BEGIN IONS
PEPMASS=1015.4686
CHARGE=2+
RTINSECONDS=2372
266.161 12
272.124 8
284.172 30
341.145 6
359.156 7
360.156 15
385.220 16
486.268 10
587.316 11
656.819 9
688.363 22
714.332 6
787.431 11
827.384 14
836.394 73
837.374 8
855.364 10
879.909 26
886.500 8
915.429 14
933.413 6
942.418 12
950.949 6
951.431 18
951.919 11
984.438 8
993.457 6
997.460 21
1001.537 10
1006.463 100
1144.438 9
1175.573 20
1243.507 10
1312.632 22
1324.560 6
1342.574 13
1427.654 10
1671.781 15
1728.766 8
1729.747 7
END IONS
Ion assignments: 284.17 is y2 +HK, 385.22 is y3 +T, 486.27 is y4 +T, 587.32 is y5 +T, 688.36 is y6 +T, 787.43 is y7 +V, 886.50 is y8 +V, 1175.57 is y10 +C[Propionamide]D, 1312.63 is y11 +H, 656.82 is y11++, 1427.65 is y12 +D, 714.33 is y12++, 1671.78 is y14 +PF, 836.39 is y14++, 879.91 is y15++ +S, 915.43 is y16++ +A, 950.95 is y17++ +A, 272.12 is b3 +EAA, 359.16 is b4 +S, 855.36 is b8, 1144.44 is b10 +C[Propionamide]D, 1243.51 is b11 +V, 1342.57 is b12 +V, 942.42 is b17++, 266.16 is y2-H2O, 827.38 is y14-H2O++, 341.15 is b4-H2O, 1324.56 is b12-H2O, 1728.77 is b16-H2O, 933.41 is b17-H2O++, 1006.46 is precursor-H2O++, 360.16 is internal-PFD
Plausible peptides:
1) EAASPFDHC[Propionamide]DVVTTTTHK	0.75

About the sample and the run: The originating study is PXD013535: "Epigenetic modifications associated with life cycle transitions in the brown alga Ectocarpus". Sample: Ectocarpus siliculosus. The study surveys histone post-translational modifications in the brown alga Ectocarpus by mass spectrometry of gel-purified histones. It combines this census with ChIP-seq and RNA-seq of sporophyte and gametophyte generations to relate histone marks to generation-biased gene expression. The deposited runs are identification runs. The peptides come from proteins digested with trypsin. Instrument used: Q Exactive HF-X. Fragmentation used: HCD.